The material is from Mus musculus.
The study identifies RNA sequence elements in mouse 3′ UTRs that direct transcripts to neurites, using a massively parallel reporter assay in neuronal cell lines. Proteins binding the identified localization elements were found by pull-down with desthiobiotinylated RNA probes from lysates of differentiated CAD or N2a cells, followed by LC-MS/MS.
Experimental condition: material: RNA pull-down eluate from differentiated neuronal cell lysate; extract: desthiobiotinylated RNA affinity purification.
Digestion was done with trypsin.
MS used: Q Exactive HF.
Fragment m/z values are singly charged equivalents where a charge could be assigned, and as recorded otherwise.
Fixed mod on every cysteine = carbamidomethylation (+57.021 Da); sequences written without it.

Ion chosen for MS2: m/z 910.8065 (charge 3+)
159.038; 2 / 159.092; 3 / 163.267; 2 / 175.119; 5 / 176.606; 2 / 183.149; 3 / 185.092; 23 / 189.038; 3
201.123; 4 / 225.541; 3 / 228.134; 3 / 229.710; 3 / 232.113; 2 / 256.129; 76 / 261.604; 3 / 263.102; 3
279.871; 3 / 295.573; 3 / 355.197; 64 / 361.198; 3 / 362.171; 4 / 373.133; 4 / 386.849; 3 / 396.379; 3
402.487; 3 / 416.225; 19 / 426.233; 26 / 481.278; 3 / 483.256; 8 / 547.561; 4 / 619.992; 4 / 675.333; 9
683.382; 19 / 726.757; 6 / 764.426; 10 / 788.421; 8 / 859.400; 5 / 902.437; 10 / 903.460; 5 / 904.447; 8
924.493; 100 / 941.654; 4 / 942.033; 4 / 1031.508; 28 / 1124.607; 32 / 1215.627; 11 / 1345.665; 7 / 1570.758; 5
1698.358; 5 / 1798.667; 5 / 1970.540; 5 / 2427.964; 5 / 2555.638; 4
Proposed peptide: (ac)-AAAVAGPLAAGGEEAAASVSLPGSPGLPGSR, 90%
Chemical formula: C117H192N34O41; Theoretical neutral mass: 2729.3984 Da; Matched intensity: 67%; Bond coverage: 11 of 30; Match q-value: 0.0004; Observed mass: 2729.398 Da; Residues the ladder does not order: A1-A2, P7-A9, A10-V19, S20-L21, P22-S24, P25-L27, P28-S30
Labelled peaks: 175.12 [y1], 185.09 [b2], 201.12 [internal SL], 228.13 [a3], 256.13 [b3], 355.20 [b4], 373.13 [internal GGEE], 416.23 [y4], 426.23 [b5], 483.26 [b6], 683.38 [y7], 764.43 [b9], 924.49 [y10], 1124.61 [y12]